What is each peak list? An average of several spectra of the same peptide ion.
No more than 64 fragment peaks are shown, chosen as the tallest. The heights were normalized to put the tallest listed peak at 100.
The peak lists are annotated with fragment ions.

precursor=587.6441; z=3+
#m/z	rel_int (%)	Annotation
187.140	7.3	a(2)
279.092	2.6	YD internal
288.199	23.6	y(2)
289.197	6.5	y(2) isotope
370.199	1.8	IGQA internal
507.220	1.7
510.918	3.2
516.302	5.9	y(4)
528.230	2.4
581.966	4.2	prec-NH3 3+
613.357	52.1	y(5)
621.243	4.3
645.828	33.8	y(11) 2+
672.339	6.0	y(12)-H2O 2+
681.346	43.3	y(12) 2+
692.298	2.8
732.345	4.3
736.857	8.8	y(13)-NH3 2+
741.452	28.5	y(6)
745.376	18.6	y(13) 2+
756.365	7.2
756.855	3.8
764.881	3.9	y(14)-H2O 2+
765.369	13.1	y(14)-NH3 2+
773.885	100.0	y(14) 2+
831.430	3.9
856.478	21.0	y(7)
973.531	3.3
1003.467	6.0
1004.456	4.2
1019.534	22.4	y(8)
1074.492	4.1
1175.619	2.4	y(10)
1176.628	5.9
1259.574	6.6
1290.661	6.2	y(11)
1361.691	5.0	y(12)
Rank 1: TIGQAN[Deamidated]GVYDKPLDLR, near certain, 99%
Mods: deamidation on N6; Formula: C77H125N21O26; Calculated monoisotopic mass: 1759.9105 Da; Intensity explained: 87%; Bonds covered: 11 of 15; Order not shown by the fragments: T1-I2, G7-V8, L13-D14, L15-R16

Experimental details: The sample was obtained from Zea mays. Dissociation method: CID.